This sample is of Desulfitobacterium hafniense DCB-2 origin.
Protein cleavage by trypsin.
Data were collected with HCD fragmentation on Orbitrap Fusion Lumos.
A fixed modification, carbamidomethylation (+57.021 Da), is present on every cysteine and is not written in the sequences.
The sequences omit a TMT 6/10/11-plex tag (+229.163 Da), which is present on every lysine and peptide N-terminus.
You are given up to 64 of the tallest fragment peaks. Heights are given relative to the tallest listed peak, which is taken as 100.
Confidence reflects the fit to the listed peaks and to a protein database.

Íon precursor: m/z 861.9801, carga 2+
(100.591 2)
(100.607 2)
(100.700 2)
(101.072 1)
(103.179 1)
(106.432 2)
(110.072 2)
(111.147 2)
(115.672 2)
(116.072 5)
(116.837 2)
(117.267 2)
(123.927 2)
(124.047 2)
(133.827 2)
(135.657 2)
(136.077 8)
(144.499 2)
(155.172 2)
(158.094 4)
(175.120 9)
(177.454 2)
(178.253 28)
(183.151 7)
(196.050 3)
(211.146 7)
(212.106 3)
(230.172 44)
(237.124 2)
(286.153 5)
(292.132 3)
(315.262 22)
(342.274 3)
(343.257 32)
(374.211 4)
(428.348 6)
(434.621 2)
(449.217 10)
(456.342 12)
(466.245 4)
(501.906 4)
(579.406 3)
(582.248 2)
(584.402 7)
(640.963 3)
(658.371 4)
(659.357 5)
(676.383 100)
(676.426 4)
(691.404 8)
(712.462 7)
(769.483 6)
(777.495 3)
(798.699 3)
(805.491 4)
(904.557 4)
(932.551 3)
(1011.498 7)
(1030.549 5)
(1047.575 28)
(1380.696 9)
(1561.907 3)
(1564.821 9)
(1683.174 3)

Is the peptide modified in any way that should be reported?
Nope.

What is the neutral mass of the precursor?
1721.946 Da, which is the difference m/z − 1.00728 multiplied by 2.

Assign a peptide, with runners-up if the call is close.
IIQQGYDPIYGAR
Estimated confidence: 99%
Next best: -

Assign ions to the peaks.
676.383: y6
230.172: intact tag
343.257: b1
1047.575: b7
315.262: a1
456.342: b2
449.217: y4-NH3
1380.696: y12
175.120: y1
136.077: Imm-Y
211.146: int(PI)
584.402: b3
183.151: int(PI-CO)
1011.498: y9
712.462: b4
769.483: b5
428.348: a2
659.357: y6-NH3
286.153: y3-NH3
1030.549: b7-NH3
904.557: a6
466.245: y4
158.094: y1-NH3
374.211: int(PIY)
932.551: b6
292.132: int(YGA)
101.072: Imm-Q

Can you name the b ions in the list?
b1, b2, b3, b4, b5, b6 and b7.

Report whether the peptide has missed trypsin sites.
No missed sites.

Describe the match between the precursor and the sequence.
The m/z calculates to 861.9725, so the error is +8.9 ppm.